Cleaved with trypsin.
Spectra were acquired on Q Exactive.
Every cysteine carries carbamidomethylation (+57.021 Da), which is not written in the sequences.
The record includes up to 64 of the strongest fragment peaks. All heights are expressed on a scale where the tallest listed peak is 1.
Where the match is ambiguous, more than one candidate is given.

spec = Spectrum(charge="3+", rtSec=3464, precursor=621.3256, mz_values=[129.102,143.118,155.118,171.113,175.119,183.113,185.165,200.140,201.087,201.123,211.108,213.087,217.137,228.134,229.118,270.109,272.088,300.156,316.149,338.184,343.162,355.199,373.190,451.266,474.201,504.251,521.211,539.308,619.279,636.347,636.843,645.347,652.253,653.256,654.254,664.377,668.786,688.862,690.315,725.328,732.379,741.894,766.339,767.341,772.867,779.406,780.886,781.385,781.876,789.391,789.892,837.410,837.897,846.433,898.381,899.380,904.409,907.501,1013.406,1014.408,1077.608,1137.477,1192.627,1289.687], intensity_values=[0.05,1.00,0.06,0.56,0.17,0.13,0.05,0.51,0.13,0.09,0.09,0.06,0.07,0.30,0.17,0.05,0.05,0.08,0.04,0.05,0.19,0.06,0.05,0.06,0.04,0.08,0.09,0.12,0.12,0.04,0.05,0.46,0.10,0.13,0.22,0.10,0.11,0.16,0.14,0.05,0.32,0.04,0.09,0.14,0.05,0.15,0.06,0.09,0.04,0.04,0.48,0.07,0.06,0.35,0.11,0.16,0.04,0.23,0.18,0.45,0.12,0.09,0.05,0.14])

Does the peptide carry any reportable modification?
No reportable modification.

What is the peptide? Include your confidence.
  AVIDSSPDGIKDNVLYR, probability 99%

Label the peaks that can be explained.
143.118 a(2)+
171.113 b(2)+
789.892 y(14)++
645.347 y(11)++
846.433 y(15)++
732.379 y(13)++
907.501 y(7)+
175.119 y(1)+
229.118 int ID
688.862 y(12)++
779.406 y(6)+
1289.687 y(11)+
1077.608 y(9)+
539.308 y(9)++
664.377 y(5)+
201.123 int ID-CO
781.385 y(14)-NH3++
451.266 y(3)+
213.087 int PD
780.886 y(14)-H2O++
338.184 y(2)+
270.109 int PDG
1192.627 y(10)+
316.149 int IDS
636.347 y(11)-H2O++
Likely co-fragmented peptide: NLDMIMGCER, charge 2, m/z 619.77; its peaks: b(2)+ 228.134, b(3)+ 343.162, b(4)+ 474.201, y(4)+ 521.211, y(5)+ 652.253